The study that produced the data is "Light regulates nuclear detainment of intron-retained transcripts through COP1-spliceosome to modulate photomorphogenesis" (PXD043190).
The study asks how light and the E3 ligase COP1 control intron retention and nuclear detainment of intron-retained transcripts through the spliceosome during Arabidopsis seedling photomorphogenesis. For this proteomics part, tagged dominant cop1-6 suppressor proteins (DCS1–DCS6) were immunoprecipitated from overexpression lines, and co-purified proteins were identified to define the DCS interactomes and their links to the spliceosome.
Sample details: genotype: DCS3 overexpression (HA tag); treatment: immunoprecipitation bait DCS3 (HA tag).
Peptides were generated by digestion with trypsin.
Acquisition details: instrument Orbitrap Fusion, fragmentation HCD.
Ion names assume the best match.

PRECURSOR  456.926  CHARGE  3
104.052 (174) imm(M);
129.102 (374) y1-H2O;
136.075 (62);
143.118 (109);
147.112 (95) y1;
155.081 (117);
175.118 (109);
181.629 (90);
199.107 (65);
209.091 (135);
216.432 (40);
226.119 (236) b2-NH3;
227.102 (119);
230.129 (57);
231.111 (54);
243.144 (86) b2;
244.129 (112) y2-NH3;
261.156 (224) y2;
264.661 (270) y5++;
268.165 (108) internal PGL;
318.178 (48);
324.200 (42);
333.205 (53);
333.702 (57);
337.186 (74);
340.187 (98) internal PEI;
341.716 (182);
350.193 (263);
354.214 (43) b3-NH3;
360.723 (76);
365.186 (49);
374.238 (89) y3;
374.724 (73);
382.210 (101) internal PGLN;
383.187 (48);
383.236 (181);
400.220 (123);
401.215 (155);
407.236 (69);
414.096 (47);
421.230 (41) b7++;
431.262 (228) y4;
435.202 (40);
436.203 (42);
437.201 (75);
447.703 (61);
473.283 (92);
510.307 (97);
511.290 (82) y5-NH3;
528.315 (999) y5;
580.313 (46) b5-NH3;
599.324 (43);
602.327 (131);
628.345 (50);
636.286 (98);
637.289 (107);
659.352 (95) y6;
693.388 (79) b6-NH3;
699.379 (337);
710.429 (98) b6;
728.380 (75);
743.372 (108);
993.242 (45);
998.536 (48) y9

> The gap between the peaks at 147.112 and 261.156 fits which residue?
The spacing comes out at 114.044. That corresponds to asparagine (N), residue mass 114.043.

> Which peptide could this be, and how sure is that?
{"NKKPEIMPGLNK": 0.99}

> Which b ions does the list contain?
b2, b6 and b7.